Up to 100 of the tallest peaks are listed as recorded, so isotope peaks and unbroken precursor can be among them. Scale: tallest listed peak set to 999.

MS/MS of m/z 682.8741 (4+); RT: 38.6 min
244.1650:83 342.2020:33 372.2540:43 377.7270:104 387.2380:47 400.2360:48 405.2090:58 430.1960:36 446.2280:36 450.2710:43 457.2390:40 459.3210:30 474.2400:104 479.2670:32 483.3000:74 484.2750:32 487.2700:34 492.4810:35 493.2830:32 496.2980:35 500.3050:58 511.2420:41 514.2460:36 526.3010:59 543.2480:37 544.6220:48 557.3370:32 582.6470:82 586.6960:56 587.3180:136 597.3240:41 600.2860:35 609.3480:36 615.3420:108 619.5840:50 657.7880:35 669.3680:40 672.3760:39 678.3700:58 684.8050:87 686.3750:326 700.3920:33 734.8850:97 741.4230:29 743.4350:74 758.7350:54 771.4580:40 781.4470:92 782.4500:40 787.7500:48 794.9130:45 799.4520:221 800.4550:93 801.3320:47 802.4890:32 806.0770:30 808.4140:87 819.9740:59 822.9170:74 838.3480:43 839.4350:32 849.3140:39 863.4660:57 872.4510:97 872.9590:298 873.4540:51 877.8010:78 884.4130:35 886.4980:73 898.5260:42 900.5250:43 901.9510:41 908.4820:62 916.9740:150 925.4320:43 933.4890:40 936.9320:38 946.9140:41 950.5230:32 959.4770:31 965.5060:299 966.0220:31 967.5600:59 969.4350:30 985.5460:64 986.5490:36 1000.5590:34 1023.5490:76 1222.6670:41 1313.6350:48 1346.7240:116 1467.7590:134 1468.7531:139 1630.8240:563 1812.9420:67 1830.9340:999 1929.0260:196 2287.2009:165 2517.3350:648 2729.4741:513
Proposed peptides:
1. VITKDEIVSLYMDHVLEKDQKPK	secure, 99%
Modified residues: none
Elemental formula: C122H202N30O38S
Explained intensity: 47%
Cleavages seen: 15 of 22
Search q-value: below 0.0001
Order not shown by the fragments: V1-I2, T3-K4, M12-H14, L16-E17, D19-Q20, P22-K23
Peaks accounted for:
244.1650	y2
342.2020	internal EIV
372.2540	y3
400.2360	b7(2+)
483.3000	y4-NH3
484.2750	b9-H2O(2+)
493.2830	b9(2+)
557.3370	b5
597.3240	y5-H2O
615.3420	y5
678.3700	prec-H2O(4+)
686.3750	b6
743.4350	y6
771.4580	a7
781.4470	b7-H2O
782.4500	b7-H2O 13C
799.4520	b7
800.4550	b7 13C
822.9170	b14(2+)
839.4350	y21(3+)
863.4660	y14-H2O(2+)
872.4510	b15(2+)
898.5260	b8
965.5060	y16(2+)
967.5600	b9-H2O
985.5460	b9
986.5490	b9 13C
1467.7590	y12
1468.7531	y12 13C
1630.8240	y13
1812.9420	y15-H2O
1830.9340	y15
2287.2009	y19

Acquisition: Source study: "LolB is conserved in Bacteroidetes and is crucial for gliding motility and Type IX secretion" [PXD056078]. The analysed material came from Flavobacterium johnsoniae. The protease used was trypsin. Source instrument: timsTOF Pro.